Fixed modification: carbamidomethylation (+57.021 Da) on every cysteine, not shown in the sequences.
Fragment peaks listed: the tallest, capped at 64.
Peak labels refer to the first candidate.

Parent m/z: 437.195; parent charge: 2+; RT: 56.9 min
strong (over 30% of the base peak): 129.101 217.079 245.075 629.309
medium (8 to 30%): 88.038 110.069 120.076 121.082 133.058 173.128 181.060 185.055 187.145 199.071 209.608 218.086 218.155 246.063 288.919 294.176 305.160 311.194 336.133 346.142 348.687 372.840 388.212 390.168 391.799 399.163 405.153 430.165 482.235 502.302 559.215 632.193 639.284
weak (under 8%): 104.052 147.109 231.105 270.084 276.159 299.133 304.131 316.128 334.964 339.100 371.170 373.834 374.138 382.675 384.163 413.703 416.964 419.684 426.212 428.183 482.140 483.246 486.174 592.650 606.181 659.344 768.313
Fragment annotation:
  294.176 y(2) +FK
  482.235 y(4) +GM
  629.309 y(5) +F
  245.075 b(2) +DE
  129.101 y(1)-H2O
  371.170 y(6)-NH3²⁺
  374.138 b(3)-H2O
  88.038 a(1)
  217.079 a(2)
  428.183 prec-H2O²⁺
  104.052 immonium M
What it could be: {"DEFGMFK": 0.80}

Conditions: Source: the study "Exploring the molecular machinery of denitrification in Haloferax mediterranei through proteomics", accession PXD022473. The sample material stems from Haloferax mediterranei ATCC 33500. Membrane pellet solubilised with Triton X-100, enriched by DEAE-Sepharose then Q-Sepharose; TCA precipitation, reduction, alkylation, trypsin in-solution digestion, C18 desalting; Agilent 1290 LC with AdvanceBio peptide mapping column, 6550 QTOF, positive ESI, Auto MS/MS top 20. Sample conditions: strain: R-4 (ATCC 33500); material: membrane fraction (detergent micelles); genotype: wild type; treatment: anaerobic with 50 mM nitrate (denitrifying); time: 6 days anaerobic incubation; medium: 20% salt water with 0.5% yeast extract; extract: Triton X-100 solubilised membrane proteins; method: reversed-phase peptide LC, positive ESI QTOF, Auto MS/MS. The proteins underwent trypsin digestion. The experiment used CID for fragmentation.